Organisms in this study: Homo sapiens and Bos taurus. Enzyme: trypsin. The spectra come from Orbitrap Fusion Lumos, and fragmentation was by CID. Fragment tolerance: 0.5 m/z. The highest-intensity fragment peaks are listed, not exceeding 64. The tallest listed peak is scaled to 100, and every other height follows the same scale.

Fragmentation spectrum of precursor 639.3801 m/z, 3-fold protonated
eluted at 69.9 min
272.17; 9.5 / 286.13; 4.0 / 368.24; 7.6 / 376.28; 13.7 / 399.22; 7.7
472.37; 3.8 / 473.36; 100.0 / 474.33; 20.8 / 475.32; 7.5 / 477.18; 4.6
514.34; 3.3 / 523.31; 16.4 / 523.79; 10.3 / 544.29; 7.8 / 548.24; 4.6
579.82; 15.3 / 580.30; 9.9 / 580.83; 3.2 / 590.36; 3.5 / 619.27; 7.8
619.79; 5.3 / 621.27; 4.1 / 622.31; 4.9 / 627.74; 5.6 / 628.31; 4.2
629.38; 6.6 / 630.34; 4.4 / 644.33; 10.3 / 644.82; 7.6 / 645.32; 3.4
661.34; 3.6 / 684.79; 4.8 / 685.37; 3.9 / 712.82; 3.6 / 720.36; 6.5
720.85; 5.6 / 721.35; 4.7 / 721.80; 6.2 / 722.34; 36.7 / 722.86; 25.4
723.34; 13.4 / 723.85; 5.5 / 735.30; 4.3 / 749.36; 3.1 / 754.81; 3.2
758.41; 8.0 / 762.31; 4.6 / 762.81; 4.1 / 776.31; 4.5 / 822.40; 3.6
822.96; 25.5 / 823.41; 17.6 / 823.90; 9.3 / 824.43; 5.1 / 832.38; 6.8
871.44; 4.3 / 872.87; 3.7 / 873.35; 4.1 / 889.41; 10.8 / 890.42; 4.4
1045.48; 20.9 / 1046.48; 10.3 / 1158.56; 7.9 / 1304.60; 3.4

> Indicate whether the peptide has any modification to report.
Yes; a TMT 6/10/11-plex tag on the N-terminus, a TMT 6/10/11-plex tag on K8 and a TMT 6/10/11-plex tag on K10.

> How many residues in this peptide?
10 residues in total.

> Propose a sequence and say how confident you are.
[TMT6plex]-DQWVNPDK[TMT6plex]VK[TMT6plex]
Estimated confidence: 0.99
Close rivals: none

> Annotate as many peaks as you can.
y1 at 376.28, b2 at 473.36, b2 iso1 at 474.33, y5^2 at 523.31, y6^2 at 579.82, y7^2 at 629.38, y8^2 at 722.34, b4 at 758.41

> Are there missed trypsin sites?
Cleavage was missed after K8, for a total of 1.

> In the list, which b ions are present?
b2 and b4.

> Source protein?
Vitamin K-dependent gamma-carboxylase (GGCX, A0AAA9S9T7, Bos taurus), residues 7 to 16.

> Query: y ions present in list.
y1, y5, y6, y7 and y8.